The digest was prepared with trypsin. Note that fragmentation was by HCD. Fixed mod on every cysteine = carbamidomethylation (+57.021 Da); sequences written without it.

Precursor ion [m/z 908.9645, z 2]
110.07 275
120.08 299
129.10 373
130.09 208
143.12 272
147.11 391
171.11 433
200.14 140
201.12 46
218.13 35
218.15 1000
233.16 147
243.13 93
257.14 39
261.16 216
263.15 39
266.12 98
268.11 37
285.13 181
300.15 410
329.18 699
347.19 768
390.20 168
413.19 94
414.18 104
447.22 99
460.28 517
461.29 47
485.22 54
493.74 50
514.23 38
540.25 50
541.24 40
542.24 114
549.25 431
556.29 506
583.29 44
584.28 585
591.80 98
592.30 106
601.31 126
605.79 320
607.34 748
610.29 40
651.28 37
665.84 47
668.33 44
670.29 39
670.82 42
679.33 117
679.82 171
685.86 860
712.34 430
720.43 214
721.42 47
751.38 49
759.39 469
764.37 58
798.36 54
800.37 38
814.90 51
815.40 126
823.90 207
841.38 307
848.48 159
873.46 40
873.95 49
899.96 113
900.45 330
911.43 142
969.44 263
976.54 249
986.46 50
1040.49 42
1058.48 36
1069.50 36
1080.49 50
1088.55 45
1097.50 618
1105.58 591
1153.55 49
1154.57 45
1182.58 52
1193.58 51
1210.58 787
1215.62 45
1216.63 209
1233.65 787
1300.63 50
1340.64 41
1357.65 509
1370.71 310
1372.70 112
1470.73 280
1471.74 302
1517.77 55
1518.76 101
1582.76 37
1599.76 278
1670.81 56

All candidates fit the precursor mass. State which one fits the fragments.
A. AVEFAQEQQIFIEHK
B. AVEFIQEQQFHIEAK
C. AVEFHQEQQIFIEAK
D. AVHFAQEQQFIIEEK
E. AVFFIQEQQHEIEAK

C (AVEFHQEQQIFIEAK). Matching b and y ions: 11 for A, 18 for B, 32 for C, 6 for D and 12 for E.

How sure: confident
Fragment ions: 218.15 = y2, 685.86 = y11++, 1210.58 = b10, 1233.65 = y10, 347.19 = y3, 607.34 = y5, 329.18 = y3-H2O, 1097.50 = b9, 1105.58 = y9, 584.28 = b5, 460.28 = y4, 1357.65 = b11, 556.29 = a5, 759.39 = y12++, 171.11 = b2, 549.25 = b9++, 712.34 = b6, 300.15 = b3, 147.11 = y1, 129.10 = y1-H2O, 900.45 = parent-NH3++, 605.79 = b10++, 1370.71 = y11, 841.38 = b7, 1471.74 = b12 iso1, 120.08 = Imm-F, 1470.73 = b12, 1599.76 = b13, 110.07 = Imm-H, 143.12 = a2, 969.44 = b8, 976.54 = y8, 261.16 = IF internal, 720.43 = y6, 1216.63 = y10-NH3, 130.09 = y1-NH3, 823.90 = y13++, 285.13 = FH internal, 390.20 = FIE internal, 848.48 = y7, 233.16 = IF-CO internal, 200.14 = y2-H2O, 815.40 = y13-NH3++, 679.33 = b11++, 542.24 = EFHQ internal, 899.96 = parent-H2O++, 414.18 = EFH internal, 447.22 = b4, 266.12 = HQ internal, 413.19 = FHQ internal, 243.13 = IE internal, 1670.81 = b14, 1517.77 = y12, 485.22 = b8++, 814.90 = y13-H2O++, 201.12 = y2-NH3, 1215.62 = y10-H2O, 670.82 = b11-NH3++, 257.14 = FH-CO internal, 1582.76 = b13-NH3, 1069.50 = a9